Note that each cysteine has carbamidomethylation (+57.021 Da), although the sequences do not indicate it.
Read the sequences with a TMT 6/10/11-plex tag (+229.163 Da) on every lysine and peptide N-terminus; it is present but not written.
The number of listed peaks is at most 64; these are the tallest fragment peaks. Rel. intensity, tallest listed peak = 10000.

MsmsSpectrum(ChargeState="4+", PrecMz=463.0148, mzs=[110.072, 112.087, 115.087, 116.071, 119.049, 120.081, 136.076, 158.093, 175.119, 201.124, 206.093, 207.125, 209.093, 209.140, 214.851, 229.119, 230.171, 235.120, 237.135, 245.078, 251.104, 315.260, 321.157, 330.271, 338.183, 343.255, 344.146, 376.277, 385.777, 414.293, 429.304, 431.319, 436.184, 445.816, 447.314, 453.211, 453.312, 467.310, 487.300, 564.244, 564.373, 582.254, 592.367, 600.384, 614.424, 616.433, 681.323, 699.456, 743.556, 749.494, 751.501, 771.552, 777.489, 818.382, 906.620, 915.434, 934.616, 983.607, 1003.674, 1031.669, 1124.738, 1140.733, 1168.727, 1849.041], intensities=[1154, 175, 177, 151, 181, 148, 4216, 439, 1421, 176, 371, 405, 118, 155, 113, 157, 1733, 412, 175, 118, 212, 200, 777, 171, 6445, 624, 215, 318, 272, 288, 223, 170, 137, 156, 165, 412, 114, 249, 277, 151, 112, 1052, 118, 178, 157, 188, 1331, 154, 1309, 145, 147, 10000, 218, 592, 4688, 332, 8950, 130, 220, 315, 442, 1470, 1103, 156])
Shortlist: {"IAKYPHVEDYR": 0.99}
Elemental formula: C80[13C]8H135N19[15N]2O22 | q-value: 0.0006 | From protein: Proteasome activator complex subunit 3 (PSME3, P61289) | Protein positions: 193-203 | Taxon: Homo sapiens | Precursor neutral mass: 1848.030 Da | Residues whose order the peaks leave open: none
Fragment ions: b3 771.55; b4 934.62; y2 338.18; a4 906.62; imm. Y 136.08; tag ion 230.17; a6 1140.73; y1 175.12; y5 681.32; a3 743.56; imm. H 110.07; b6 1168.73; y4 582.25; y2-NH3 321.16; b1 343.26; y6 818.38; y1-NH3 158.09; int(PH) 235.12; y3 453.21; int(PH-CO) 207.13; y7 915.43; b5 1031.67; b2 414.29; int(AK) 429.30; a5 1003.67; int(VED) 344.15; a1 315.26; int(VE-CO) 201.12; imm. R-NH3 112.09; int(HV) 237.14; int(VE) 229.12; prec 1849.04; int(HV-CO) 209.14; y4-H2O 564.24; y3-NH3 436.18; int(AKY) 592.37; int(ED) 245.08

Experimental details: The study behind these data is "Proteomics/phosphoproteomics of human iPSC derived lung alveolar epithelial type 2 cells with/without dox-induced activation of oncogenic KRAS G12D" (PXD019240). The biological material was derived from Homo sapiens. Cleavage enzyme: trypsin. Analysis was carried out on Q Exactive HF-X. The peak lists were processed by MaxQuant, which moves fragments of known charge to their 1+ m/z.